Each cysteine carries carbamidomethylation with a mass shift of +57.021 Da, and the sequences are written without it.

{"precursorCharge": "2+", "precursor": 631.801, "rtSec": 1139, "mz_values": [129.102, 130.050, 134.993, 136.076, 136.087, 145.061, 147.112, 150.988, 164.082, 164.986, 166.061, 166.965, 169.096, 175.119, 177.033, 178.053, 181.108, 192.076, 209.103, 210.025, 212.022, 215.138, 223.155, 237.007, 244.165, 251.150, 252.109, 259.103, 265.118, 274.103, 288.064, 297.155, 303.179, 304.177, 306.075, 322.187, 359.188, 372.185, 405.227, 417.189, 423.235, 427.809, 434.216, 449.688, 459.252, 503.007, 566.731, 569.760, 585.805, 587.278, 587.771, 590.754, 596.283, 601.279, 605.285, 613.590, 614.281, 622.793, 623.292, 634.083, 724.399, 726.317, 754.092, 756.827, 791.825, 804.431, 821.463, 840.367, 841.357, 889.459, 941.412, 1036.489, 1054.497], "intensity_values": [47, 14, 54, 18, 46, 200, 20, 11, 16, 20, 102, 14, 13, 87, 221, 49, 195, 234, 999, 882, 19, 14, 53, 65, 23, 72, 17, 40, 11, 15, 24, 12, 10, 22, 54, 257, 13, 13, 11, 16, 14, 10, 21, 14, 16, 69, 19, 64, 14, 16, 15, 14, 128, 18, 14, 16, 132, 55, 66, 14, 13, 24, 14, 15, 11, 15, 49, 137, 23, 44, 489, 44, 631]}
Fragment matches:
175.119 → y1+ +R
303.179 → y2+ +Q
434.216 → y3+ +M
726.317 → y5+ +Q[+0.9840]Y
840.367 → y6+ +N
941.412 → y7+ +T
1054.497 → y8+ +L
596.283 → y9++ +H
209.103 → b2+ +AH
322.187 → b3+ +L
423.235 → b4+ +T
417.189 → y3-NH3+
1036.489 → y8-H2O+
587.278 → y9-H2O++
587.771 → y9-NH3++
304.177 → b3-H2O+
405.227 → b4-H2O+
181.108 → a2+
622.793 → precursor-H2O++
623.292 → precursor-NH3++
215.138 → internal-LT
223.155 → internal-HL-CO
251.150 → internal-HL
136.076 → immonium Y
Candidate peptides:
  AHLTNQ[+0.9840]YMQR, 90%
  AHLTN[+0.9840]QYMQR, 10%
Elemental formula: C53H83N17O17S
Calculated mass: 1261.5874 Da
Intensity explained: 54%
Cleavages seen: 8 of 9
Observed mass: 1261.587 Da
Order not fixed by the main ion series: Q6-Y7

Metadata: The origin of the sample is Homo sapiens. The study asks whether the miRNA silencing factor GW182 from the cnidarian Nematostella works like its bilaterian counterparts. Fragments and mutants of Nematostella GW182 were used as baits for affinity purification from human HEK293 cells, with GST as the control, in two replicate series, to identify interaction partners such as CCR4-NOT and Argonaute. The sample: strain: HEK293; material: cells; method: affinity purification LC-MS/MS, Q Exactive. Precursor fragmentation: HCD.